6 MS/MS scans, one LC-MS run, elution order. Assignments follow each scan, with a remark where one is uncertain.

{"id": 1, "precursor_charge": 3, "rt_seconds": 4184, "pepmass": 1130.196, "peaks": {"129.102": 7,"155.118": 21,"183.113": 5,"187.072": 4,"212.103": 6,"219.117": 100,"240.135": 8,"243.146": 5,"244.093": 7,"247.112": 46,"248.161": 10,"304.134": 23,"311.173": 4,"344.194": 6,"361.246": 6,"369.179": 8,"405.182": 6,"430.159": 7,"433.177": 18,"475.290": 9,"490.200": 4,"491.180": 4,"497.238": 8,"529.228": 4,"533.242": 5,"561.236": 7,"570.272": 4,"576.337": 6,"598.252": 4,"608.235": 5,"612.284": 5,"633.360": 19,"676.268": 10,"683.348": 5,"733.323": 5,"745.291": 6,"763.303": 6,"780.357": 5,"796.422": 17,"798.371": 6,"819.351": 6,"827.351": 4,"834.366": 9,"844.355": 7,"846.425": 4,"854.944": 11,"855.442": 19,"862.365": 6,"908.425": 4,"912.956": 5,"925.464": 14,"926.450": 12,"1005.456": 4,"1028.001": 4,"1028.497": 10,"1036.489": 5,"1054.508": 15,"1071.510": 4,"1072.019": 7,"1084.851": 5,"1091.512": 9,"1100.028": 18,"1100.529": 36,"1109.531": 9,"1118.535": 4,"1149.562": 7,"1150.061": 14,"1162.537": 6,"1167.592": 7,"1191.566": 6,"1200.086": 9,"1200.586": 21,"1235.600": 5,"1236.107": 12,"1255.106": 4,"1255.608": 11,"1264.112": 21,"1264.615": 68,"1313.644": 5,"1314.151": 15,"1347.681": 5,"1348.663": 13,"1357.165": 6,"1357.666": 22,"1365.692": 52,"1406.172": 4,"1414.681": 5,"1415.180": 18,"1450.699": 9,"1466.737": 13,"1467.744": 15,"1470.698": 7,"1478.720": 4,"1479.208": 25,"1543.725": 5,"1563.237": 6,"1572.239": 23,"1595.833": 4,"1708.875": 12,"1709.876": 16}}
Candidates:
- M[+15.9949]VGEGADSVGATVGSGSSN[+0.9840]NKTPTLEEYGTNLTK | likely
- M[+15.9949]VGEGADSVGATVGSGSSNN[+0.9840]KTPTLEEYGTNLTK | unlikely
Positional isomers that this scan does not fully resolve.
Protein: Uncharacterized protein (KIW84_071019, A0A9D4VH92)
Assigned peaks for the first candidate: y_2 (248.16), y_3 (361.25), y_4 (475.29), y_5 (576.34), y_6 (633.36), y_7 (796.42), y_8 (925.46), y_9 (1054.51), y_10 (1167.59), y_12 (1365.69), y_12^2 (683.35), y_13 (1466.74), y_15 (1708.88), y_15^2 (854.94), y_19^2 (1028.00), y_20^2 (1071.51), y_21^2 (1100.03), y_22^2 (1149.56), y_23^2 (1200.09), y_24^2 (1235.60), y_25^2 (1264.11), y_26^2 (1313.64), y_27^2 (1357.17), y_28^2 (1414.68), y_30^2 (1478.72), b_2 (247.11), b_3 (304.13), b_4 (433.18), b_5 (490.20), b_6 (561.24), b_7 (676.27), b_9 (862.37), y_1-18 (129.10), y_9-18 (1036.49), y_12-18 (1347.68), y_12-17 (1348.66), y_15-17^2 (846.43), y_21-17^2 (1091.51), y_23-17^2 (1191.57), y_25-18^2 (1255.11), y_25-17^2 (1255.61), y_28-17^2 (1406.17), y_32-17^2 (1563.24), b_2-64 (183.11), b_3-64 (240.14), b_4-64 (369.18), b_6-64 (497.24), b_8-18 (745.29), b_9-64 (798.37), b_9-18 (844.36), a_2 (219.12), a_4 (405.18), a_6 (533.24), a_9 (834.37), int. GE (187.07), int. NK (243.15), int. GEG (244.09), int. NKT (344.19), y_15^2 isotope (855.44), y_19^2 isotope (1028.50), y_20^2 isotope (1072.02), y_21^2 isotope (1100.53), y_22^2 isotope (1150.06), y_23^2 isotope (1200.59), y_24^2 isotope (1236.11), y_13 isotope (1467.74), y_15 isotope (1709.88)

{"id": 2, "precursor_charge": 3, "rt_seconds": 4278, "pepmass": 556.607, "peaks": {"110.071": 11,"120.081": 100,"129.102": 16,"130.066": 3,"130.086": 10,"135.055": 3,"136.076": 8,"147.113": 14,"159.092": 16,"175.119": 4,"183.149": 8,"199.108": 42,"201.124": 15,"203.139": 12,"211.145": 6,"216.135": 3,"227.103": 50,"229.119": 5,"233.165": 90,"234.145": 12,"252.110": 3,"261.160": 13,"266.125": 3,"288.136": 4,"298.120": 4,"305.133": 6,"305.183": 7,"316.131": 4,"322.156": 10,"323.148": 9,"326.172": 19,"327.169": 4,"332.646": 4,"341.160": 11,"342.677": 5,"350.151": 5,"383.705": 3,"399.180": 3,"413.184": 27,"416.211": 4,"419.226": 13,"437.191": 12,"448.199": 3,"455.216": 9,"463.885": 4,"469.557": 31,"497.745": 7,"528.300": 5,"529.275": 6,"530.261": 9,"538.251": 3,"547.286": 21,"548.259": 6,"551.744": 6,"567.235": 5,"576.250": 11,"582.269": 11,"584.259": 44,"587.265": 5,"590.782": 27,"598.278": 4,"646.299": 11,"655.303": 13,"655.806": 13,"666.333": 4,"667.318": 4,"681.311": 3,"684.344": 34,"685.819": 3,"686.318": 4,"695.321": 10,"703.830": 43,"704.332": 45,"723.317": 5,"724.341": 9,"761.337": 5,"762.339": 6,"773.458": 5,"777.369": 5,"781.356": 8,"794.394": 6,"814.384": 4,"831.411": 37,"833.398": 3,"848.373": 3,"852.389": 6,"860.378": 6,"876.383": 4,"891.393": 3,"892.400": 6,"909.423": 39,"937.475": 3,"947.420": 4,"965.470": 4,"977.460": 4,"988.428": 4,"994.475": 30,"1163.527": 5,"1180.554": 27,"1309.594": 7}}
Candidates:
- LFPEWYFHQNASK selected as M+1 | confident
Matched intensity: 72%; Bond coverage: 12 of 12
Assigned peaks: y_1 (147.11), y_2 (234.15), y_3 (305.18), y_4 (419.23), y_5 (547.29), y_6 (684.34), y_6^2 (342.68), y_7 (831.41), y_7^2 (416.21), y_8 (994.48), y_8^2 (497.75), y_9 (1180.55), y_9^2 (590.78), y_10 (1309.59), y_10^2 (655.30), y_11^2 (703.83), y_11^3 (469.56), y_12^2 (777.37), b_2 (261.16), y_1-18 (129.10), y_1-17 (130.09), y_2-18 (216.14), y_5-18 (529.28), y_5-17 (530.26), y_6-18 (666.33), y_6-17 (667.32), y_7-17 (814.38), y_9-17 (1163.53), y_9-17^2 (582.27), y_10-18^2 (646.30), y_11-17^2 (695.32), a_2 (233.17), int. PE-28 (199.11), int. PE (227.10), int. HQ (266.13), int. EW-28 (288.14), int. EW-18 (298.12), int. EW (316.13), int. WY-28 (322.16), int. WY (350.15), int. PEW (413.18), int. YFH (448.20), int. PEWY (576.25), int. PEWYF (723.32), int. PEWYFH (860.38), imm. H (110.07), imm. F (120.08), imm. Y (136.08), imm. W (159.09), y_10^2 isotope (655.81), y_11^2 isotope (704.33)

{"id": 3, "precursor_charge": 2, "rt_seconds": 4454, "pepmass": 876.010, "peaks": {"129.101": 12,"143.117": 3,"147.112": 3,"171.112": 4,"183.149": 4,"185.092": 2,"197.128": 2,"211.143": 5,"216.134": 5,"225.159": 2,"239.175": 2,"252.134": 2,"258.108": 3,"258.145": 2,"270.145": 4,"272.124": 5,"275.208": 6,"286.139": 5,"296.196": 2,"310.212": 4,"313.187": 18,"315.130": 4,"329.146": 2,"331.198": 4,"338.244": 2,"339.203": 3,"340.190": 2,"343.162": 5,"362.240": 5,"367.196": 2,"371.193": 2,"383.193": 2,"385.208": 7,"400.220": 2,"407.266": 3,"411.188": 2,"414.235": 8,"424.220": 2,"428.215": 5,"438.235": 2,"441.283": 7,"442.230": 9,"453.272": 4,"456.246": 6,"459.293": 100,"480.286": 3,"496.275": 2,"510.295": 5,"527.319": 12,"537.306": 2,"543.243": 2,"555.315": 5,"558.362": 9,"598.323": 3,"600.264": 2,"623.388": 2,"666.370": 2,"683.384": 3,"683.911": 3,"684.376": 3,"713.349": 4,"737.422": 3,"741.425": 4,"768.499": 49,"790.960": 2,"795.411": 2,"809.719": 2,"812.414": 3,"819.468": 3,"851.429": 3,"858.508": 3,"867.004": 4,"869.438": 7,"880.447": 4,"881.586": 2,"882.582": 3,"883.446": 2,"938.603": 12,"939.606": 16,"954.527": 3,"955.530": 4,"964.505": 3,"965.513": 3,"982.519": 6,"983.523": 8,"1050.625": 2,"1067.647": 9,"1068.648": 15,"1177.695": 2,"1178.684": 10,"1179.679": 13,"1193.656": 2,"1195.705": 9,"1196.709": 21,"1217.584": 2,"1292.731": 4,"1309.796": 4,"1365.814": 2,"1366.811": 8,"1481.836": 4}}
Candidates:
- LGVDGIQEGIPLVPSKK selected as M+1 | confident
Matched intensity: 79%; Bond coverage: 13 of 16
Assigned peaks: y_1 (147.11), y_2 (275.21), y_3 (362.24), y_4 (459.29), y_5 (558.36), y_7 (768.50), y_8 (881.59), y_9 (938.60), y_10 (1067.65), y_11 (1195.71), y_13 (1365.81), b_2 (171.11), b_4 (385.21), b_5 (442.23), b_6 (555.32), b_8 (812.41), b_9 (869.44), b_10 (982.52), y_1-18 (129.10), y_4-18 (441.28), y_10-17 (1050.63), y_11-18 (1177.70), y_11-17 (1178.68), b_4-18 (367.20), b_5-18 (424.22), b_6-18 (537.31), b_9-18 (851.43), b_10-18 (964.51), a_2 (143.12), a_5 (414.24), a_6 (527.32), a_10 (954.53), parent-17^2 (867.00), int. IP-28 (183.15), int. PS (185.09), int. VP (197.13), int. IP (211.14), int. SK (216.13), int. QE (258.11), int. GVD (272.12), int. DGI (286.14), int. PLV (310.21), int. PSK (313.19), int. QEG (315.13), int. GVDG (329.15), int. IQE (371.19), int. PLVP (407.27), int. GIQE (428.22), y_8 isotope (882.58), y_9 isotope (939.61), a_10 isotope (955.53), b_10-18 isotope (965.51), b_10 isotope (983.52), y_10 isotope (1068.65), y_11-17 isotope (1179.68), y_11 isotope (1196.71), y_13 isotope (1366.81)

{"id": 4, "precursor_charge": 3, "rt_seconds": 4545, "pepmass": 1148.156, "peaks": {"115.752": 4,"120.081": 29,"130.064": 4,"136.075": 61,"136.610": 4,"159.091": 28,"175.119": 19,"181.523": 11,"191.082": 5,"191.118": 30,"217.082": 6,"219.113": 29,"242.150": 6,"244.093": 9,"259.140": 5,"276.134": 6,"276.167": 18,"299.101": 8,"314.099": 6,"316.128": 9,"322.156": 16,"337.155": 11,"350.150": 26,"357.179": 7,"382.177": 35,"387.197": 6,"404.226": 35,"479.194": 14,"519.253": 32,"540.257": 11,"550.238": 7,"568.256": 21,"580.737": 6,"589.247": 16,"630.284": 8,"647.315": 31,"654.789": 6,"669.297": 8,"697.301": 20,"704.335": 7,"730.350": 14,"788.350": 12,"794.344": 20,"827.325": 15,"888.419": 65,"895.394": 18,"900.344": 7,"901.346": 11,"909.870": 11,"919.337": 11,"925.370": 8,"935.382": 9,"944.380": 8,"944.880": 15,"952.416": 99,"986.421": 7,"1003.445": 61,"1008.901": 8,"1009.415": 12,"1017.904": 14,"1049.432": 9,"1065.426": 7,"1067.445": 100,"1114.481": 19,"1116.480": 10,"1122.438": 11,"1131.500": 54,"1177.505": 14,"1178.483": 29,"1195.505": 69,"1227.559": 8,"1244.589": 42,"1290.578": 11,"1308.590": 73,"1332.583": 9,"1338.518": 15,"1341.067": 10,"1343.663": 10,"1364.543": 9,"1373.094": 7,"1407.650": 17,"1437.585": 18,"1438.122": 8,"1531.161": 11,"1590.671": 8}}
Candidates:
- FAYWEGSFQDKDDNDSEVLQDGTM[+15.9949]QDQTR selected as M+1 | confident
Matched intensity: 82%; Bond coverage: 18 of 28
Assigned peaks: y_1 (175.12), y_2 (276.17), y_3 (404.23), y_4 (519.25), y_5 (647.32), y_6 (794.34), y_7 (895.39), y_8 (952.42), y_9 (1067.45), y_10 (1195.51), y_11 (1308.59), y_11^2 (654.79), y_12 (1407.65), y_12^2 (704.34), y_24^2 (1373.09), b_2 (219.11), b_3 (382.18), b_4 (568.26), b_5 (697.30), b_9 (1116.48), b_15^2 (909.87), b_17^2 (1017.90), y_2-17 (259.14), y_3-17 (387.20), y_5-17 (630.28), y_6-64 (730.35), y_8-64 (888.42), y_8-17 (935.38), y_9-64 (1003.45), y_9-18 (1049.43), y_10-64 (1131.50), y_10-18 (1177.51), y_10-17 (1178.48), y_10-18^2 (589.25), y_11-64 (1244.59), y_11-18 (1290.58), y_12-64 (1343.66), b_15-17^2 (901.35), b_16-18^2 (944.38), b_16-17^2 (944.88), b_17-18^2 (1008.90), a_2 (191.12), int. SE (217.08), int. LQ (242.15), int. QD (244.09), int. FQ (276.13), int. WE (316.13), int. YW-28 (322.16), int. YW (350.15), int. LQD (357.18), int. YWE (479.19), imm. F (120.08), imm. Y (136.08), imm. W (159.09)

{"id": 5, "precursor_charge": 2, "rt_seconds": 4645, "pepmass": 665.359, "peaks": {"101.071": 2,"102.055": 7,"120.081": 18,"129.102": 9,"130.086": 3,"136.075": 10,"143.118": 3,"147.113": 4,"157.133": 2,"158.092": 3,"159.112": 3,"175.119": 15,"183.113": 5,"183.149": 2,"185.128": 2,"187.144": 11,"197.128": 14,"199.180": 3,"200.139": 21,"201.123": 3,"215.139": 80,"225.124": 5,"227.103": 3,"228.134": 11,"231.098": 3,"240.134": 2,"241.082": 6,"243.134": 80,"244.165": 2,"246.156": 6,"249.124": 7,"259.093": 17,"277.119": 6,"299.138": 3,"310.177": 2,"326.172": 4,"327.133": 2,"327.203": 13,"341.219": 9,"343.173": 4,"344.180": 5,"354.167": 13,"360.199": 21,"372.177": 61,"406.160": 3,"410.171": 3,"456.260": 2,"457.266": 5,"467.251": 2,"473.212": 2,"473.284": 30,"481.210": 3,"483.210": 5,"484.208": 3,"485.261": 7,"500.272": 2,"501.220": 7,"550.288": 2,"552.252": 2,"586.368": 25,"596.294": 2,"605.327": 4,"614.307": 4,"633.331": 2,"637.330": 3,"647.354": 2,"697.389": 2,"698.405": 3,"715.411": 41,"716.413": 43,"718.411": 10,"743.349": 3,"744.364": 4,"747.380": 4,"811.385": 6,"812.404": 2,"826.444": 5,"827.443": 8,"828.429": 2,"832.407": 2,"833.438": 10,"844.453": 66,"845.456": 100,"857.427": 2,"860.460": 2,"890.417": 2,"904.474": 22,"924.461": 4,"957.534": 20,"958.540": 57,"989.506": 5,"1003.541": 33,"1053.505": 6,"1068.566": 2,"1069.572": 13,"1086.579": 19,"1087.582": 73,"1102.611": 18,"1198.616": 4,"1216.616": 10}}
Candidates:
- LEEIEEIINAR selected as M+1 | confident
Matched intensity: 73%; Bond coverage: 9 of 10; Protein: Lipoxygenase (KIW84_071989, A0A9D4VJQ2)
Assigned peaks: y_1 (175.12), y_2 (246.16), y_3 (360.20), y_4 (473.28), y_5 (586.37), y_6 (715.41), y_7 (844.45), y_8 (957.53), y_9 (1086.58), b_2 (243.13), b_3 (372.18), b_4 (485.26), b_5 (614.31), b_6 (743.35), y_1-17 (158.09), y_3-17 (343.17), y_4-17 (456.26), y_7-18 (826.44), y_9-18 (1068.57), b_2-18 (225.12), b_3-18 (354.17), b_4-18 (467.25), b_5-18 (596.29), a_2 (215.14), a_3 (344.18), a_4 (457.27), int. IN-28 (200.14), int. IN (228.13), int. EE-28 (231.10), int. EE-18 (241.08), int. EE (259.09), int. IIN (341.22), int. EEIE (501.22), imm. E (102.06), y_6 isotope (716.41), y_7-18 isotope (827.44), y_7 isotope (845.46), y_8 isotope (958.54), y_9-18 isotope (1069.57), y_9 isotope (1087.58)

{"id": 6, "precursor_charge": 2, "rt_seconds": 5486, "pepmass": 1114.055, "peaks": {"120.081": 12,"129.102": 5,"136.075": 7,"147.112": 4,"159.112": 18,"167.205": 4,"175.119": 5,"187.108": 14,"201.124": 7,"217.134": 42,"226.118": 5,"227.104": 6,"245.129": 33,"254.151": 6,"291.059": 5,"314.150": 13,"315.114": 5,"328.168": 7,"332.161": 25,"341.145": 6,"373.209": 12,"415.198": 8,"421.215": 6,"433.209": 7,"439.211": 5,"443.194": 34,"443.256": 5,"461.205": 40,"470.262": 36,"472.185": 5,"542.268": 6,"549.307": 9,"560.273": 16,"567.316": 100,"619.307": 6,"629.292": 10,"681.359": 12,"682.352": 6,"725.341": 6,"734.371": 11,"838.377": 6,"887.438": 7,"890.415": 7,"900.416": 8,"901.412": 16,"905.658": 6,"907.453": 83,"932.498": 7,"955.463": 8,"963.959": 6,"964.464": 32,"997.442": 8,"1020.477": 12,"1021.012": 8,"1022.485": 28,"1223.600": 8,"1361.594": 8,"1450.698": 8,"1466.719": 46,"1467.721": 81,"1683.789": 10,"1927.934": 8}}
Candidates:
- SVIPFSEPFTVDPENPPPEK selected as M+1 | confident
Matched intensity: 71%; Bond coverage: 10 of 19
Assigned peaks: y_1 (147.11), y_3 (373.21), y_4 (470.26), y_5 (567.32), y_6 (681.36), y_8 (907.45), y_9 (1022.49), y_13 (1466.72), y_17^2 (963.96), b_2 (187.11), y_1-18 (129.10), y_5-18 (549.31), y_8-17 (890.42), y_13-17^2 (725.34), a_2 (159.11), int. TV (201.12), int. PF-28 (217.13), int. EP (227.10), int. PF (245.13), int. PFS-18 (314.15), int. PFS (332.16), int. PEN (341.15), int. PFSE (461.21), int. PFTVD (560.27), imm. F (120.08), y_17^2 isotope (964.46), y_13 isotope (1467.72)

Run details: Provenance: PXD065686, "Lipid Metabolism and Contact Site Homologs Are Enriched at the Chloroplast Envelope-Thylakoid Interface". Organism: Lathyrus oleraceus. The sample: material: chloroplast membrane fraction; extract: sucrose gradient membrane fraction, in-gel tryptic digest. Proteins were proteolysed with trypsin. Instrument: Orbitrap Eclipse.